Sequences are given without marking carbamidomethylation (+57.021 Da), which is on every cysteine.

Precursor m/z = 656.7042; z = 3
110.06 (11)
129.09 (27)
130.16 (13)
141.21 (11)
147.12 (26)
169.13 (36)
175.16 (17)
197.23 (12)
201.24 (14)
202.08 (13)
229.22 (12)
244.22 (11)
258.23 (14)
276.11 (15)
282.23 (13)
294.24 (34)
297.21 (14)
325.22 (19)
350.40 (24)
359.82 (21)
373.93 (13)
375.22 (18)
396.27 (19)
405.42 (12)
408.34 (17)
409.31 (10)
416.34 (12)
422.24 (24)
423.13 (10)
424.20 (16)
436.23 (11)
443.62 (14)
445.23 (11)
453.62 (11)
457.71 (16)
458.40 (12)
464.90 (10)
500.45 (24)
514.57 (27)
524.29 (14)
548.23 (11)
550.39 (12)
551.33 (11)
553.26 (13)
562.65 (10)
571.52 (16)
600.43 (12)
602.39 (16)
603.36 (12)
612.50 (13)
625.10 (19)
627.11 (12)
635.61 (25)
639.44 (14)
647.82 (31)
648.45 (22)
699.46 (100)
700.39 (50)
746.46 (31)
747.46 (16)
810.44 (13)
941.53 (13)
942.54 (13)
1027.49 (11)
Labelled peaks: 147.12: y1; 375.22: y3; 602.39: y6; 699.46: y7; 350.40: y7++; 941.53: y9; 294.24: b2; 422.24: b3; 550.39: b4; 746.46: b6; 373.93: b6++; 514.57: b9++; 571.52: b10++; 635.61: b11++; 810.44: y8-NH3; 129.09: a1 or y1-H2O; 110.06: imm H; 700.39: y7 M+1; 747.46: b6 M+1
Proposed sequence: K[Formyl]HQKPVPALNQPGGIVEK, moderate or [Formyl]-KHQKPVPALNQPGGIVEK, very low

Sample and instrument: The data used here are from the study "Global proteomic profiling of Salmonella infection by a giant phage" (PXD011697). Sample conditions: organism: Salmonella enterica serovar Typhimurium; material: cells; medium: M9CA medium with glucose. Digestion was done with trypsin. Acquisition instrument: Orbitrap Fusion Lumos. Fragment m/z values are accurate only to about 0.5.